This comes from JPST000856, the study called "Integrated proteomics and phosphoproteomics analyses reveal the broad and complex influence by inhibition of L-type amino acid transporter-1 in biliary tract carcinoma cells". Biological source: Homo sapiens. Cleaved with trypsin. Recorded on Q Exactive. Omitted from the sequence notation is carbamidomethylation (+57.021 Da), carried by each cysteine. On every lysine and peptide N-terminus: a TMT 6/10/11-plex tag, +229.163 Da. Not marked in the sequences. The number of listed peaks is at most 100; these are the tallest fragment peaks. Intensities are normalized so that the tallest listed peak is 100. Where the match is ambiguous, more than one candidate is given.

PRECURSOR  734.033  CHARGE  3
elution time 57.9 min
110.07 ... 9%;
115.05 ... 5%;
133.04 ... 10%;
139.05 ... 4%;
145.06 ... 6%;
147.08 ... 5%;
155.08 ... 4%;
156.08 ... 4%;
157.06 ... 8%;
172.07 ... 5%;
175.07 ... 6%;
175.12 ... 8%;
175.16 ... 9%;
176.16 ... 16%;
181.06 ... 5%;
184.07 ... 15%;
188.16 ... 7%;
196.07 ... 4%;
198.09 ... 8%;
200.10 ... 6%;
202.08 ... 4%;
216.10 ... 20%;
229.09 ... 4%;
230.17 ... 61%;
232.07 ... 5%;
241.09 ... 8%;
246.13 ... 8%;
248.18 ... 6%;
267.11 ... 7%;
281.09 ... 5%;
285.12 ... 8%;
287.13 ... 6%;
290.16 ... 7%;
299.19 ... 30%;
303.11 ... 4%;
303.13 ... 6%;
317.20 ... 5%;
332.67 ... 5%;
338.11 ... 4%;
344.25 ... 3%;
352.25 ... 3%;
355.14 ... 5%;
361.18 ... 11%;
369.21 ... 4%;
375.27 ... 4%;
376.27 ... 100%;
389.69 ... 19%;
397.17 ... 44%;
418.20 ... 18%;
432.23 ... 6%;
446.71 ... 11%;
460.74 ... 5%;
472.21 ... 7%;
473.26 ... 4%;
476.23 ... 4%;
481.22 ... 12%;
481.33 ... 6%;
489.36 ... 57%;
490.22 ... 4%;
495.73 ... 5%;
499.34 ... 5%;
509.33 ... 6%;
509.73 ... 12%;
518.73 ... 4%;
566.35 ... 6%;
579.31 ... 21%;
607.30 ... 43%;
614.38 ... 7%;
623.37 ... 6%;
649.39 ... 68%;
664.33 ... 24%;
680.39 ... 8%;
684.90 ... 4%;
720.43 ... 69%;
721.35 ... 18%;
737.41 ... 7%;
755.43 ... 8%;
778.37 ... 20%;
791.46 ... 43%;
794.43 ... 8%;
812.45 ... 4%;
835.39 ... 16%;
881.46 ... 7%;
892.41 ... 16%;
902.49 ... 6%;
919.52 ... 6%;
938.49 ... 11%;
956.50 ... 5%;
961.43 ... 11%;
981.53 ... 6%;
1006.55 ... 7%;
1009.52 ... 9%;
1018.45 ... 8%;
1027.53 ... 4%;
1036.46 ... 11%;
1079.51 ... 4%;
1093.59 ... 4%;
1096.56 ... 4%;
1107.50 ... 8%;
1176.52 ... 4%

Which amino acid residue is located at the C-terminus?
K, lysine.

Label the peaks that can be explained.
[(376.27, "y1 +K"), (489.36, "y2 +L"), (649.39, "y3 +C"), (720.43, "y4 +A"), (791.46, "y5 +A"), (919.52, "y6 +Q"), (1006.55, "y7 +S"), (1093.59, "y8 +S"), (397.17, "b1 +S[Phospho]"), (607.30, "b3 +PL"), (664.33, "b4 +G"), (721.35, "b5 +G"), (778.37, "b6 +G"), (835.39, "b7 +G"), (892.41, "b8 +G"), (1036.46, "b10 +SG"), (1107.50, "b11 +A"), (902.49, "y6-NH3"), (509.33, "b3-H3PO4"), (566.35, "b4-H3PO4"), (623.37, "b5-H3PO4"), (680.39, "b6-H3PO4"), (737.41, "b7-H3PO4"), (794.43, "b8-H3PO4"), (881.46, "b9-H3PO4"), (961.43, "b9-H2O"), (938.49, "b10-H3PO4"), (1018.45, "b10-H2O"), (1009.52, "b11-H3PO4"), (1096.56, "b12-H3PO4"), (1176.52, "b12-H2O"), (579.31, "a3"), (1079.51, "a11"), (115.05, "int(GG)"), (145.06, "int(GS)"), (147.08, "int(SS-CO)"), (157.06, "int(SS-H2O)"), (172.07, "int(GGG)"), (175.07, "int(SS)"), (184.07, "int(GGS-H2O)"), (198.09, "int(SQ-H2O)"), (200.10, "int(QA)"), (202.08, "int(GGS)"), (216.10, "int(SQ)"), (229.09, "int(GGGG)"), (232.07, "int(AC)"), (285.12, "int(SSQ-H2O)"), (287.13, "int(SQA)"), (303.11, "int(AAC)"), (303.13, "int(SSQ)"), (133.04, "C(cam) immonium"), (230.17, "intact tag")]

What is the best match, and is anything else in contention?
- S[Phospho]PLGGGGGSGASSQAACLK: high, 99%